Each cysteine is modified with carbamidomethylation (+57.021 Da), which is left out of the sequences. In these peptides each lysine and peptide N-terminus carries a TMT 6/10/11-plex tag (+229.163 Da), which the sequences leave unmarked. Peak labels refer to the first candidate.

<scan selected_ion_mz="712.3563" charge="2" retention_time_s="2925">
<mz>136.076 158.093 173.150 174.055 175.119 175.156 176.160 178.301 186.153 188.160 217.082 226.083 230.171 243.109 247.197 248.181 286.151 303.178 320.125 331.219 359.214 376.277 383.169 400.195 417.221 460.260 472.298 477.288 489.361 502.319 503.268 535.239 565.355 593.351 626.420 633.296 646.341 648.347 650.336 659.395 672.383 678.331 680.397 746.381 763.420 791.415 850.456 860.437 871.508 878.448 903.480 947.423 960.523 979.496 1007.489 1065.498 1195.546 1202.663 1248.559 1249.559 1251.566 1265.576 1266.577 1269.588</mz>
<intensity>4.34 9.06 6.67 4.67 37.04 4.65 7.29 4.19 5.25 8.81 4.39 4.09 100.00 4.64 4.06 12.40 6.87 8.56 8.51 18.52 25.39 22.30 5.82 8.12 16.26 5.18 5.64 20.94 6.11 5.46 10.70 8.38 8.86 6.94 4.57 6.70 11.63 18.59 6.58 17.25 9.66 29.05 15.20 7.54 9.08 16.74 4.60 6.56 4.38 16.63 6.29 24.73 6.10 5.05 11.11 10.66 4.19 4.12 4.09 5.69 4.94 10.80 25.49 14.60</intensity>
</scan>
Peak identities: {"y1+ +R": 175.119, "y2+ +R": 331.219, "y9+": 1065.498, "b1+ +E": 359.214, "b2+ +T": 460.260, "b4+ +ST": 648.347, "y1-NH3+": 158.093, "b7-NH3+": 947.423, "internal NER": 400.195, "whole tag": 230.171}
What it could be:
* ETSTDSNERR | high
Mods: only the fixed ones; Molecular formula: C52[13C]4H95N18[15N]O24; Calculated mass: 1422.6902 Da; Error: +5.5 ppm; Intensity explained: 35%; Cleavages seen: 5 of 9; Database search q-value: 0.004; Protein: AHNAK nucleoprotein 2 (Ahnak2, A0A7N9VR94); Residues: 2907-2916; Species: Mus musculus; Residues the ladder does not order: S3-T4, D5-E8

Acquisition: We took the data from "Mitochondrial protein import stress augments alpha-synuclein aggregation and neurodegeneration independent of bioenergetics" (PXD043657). Species sampled: Mus musculus. Conditions of this sample: material: spinal cord, Triton X-100 insoluble fraction; extract: 0.5% Triton X-100 insoluble fraction. Digestion enzyme: trypsin. Measured on Orbitrap Fusion Lumos.